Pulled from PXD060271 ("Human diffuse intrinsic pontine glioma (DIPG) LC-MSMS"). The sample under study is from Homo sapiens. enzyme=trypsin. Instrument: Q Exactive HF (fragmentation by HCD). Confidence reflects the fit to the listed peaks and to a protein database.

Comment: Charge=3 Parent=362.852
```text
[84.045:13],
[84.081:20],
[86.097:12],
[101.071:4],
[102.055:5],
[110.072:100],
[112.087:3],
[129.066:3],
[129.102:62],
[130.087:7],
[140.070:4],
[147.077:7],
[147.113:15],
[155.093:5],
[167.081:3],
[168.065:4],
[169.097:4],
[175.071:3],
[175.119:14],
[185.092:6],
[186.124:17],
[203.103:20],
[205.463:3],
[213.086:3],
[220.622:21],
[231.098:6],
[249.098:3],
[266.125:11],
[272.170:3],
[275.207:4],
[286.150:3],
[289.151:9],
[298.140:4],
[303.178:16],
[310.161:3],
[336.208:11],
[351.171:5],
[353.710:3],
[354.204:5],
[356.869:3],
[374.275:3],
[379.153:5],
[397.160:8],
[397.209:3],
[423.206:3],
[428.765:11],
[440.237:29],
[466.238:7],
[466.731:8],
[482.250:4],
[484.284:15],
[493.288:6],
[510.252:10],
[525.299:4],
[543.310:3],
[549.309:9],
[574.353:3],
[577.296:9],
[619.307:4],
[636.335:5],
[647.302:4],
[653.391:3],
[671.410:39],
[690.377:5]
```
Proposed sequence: HQMLHHQR
Certainty: 0.99
Modified residues: none
Elemental formula: C45H71N19O11S
Calculated monoisotopic mass: 1085.5301 Da
Explained intensity: 44%
Bonds covered: 6 of 7
Protein match: YLP motif-containing protein 1 (YLPM1, P49750)
Protein's organism: Homo sapiens
Observed mass: 1085.534 Da
Order taken from the database: H1-Q2
Peak labels: 84.045 is immonium Q-17; 86.097 is immonium L/I; 101.071 is immonium Q; 110.072 is immonium H; 112.087 is immonium R-17; 175.119 is y1; 220.622 is y3(2+); 249.098 is b2-17; 266.125 is b2; 286.150 is y2-17; 289.151 is y4(2+); 303.178 is y2; 379.153 is b3-18; 423.206 is y3-17; 440.237 is y3; 466.731 is y7-17(2+); 510.252 is b4; 577.296 is y4; 647.302 is b5; 690.377 is y5